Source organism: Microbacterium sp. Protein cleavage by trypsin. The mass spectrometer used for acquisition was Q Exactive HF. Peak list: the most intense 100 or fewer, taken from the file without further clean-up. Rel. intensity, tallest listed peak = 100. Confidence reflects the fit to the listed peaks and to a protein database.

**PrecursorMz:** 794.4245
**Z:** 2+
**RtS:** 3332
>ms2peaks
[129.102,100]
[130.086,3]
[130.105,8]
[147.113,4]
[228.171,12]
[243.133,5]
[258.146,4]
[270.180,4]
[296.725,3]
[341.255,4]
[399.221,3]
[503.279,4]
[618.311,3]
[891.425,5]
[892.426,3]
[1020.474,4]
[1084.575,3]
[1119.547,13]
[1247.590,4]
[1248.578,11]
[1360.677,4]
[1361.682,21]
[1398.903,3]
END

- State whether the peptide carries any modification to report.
  Negative.

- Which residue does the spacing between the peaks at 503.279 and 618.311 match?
  The spacing of 115.032 matches aspartate (D), whose residue mass is 115.027.

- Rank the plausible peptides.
  VKLEVQSWDNLEK (99%)

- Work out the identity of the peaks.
  129.102 y1-H2O+ | 130.086 y1-NH3+ | 130.105 y1-H2O+ M+1 | 147.113 y1+ | 228.171 b2+ | 258.146 y2-H2O+ | 341.255 b3+ | 503.279 y4+ | 618.311 y5+ | 891.425 y7+ | 892.426 y7+ M+1 | 1247.590 y10+ | 1360.677 y11+

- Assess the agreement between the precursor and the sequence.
  Using the theoretical m/z of 794.4225, one obtains an error of +2.5 ppm.